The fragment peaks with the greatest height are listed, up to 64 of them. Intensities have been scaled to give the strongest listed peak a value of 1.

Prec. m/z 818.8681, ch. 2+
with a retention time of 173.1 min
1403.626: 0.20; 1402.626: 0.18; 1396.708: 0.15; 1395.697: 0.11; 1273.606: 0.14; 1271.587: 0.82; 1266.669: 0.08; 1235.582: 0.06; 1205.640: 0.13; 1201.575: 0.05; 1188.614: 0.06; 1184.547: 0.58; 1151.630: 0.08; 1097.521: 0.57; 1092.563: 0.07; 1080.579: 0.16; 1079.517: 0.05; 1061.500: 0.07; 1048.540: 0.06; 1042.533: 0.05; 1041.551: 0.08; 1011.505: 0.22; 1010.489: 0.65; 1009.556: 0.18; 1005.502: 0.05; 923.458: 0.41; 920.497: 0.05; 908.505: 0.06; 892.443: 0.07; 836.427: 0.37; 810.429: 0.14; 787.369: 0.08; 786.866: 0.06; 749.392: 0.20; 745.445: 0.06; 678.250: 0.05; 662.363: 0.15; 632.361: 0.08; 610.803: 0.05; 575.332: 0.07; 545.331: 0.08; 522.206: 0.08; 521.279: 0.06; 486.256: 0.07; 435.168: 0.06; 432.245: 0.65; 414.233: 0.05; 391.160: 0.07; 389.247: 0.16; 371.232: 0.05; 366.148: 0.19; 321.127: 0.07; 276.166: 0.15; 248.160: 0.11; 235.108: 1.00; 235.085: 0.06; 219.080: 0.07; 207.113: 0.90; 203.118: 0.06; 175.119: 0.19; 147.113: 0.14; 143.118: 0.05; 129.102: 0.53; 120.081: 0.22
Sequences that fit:
- SFMSSSSSSSSWLTR, confident
Calculated monoisotopic mass: 1635.7199 Da
Precursor mass error: +1.1 ppm
Explained intensity: 62%
Backbone bonds with an ion: 13 of 14
Source protein: Emerin (EMD, P50402)
Protein's organism: Homo sapiens
Stretches of unproven order: S1-F2
Annotated peaks: 175.119 is y1, 276.166 is y2, 389.247 is y3, 575.332 is y4, 662.363 is y5, 749.392 is y6, 836.427 is y7, 923.458 is y8, 1010.489 is y9, 1097.521 is y10, 1184.547 is y11, 1271.587 is y12, 1402.626 is y13, 235.108 is b2, 366.148 is b3, 1079.517 is y10-H2O, 435.168 is b4-H2O, 522.206 is b5-H2O, 207.113 is a2, 219.080 is int. MS, 120.081 is Imm-F, 1403.626 is y13 isotope

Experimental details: The material is from Homo sapiens. Conditions of this sample: material: peripheral blood mononuclear cell nuclear extract; treatment: none (nuclear proteome); extract: nuclear extract, FASP digest; method: label-free, SAX fractionation; fraction: SAX pH 8. These are HCD spectra.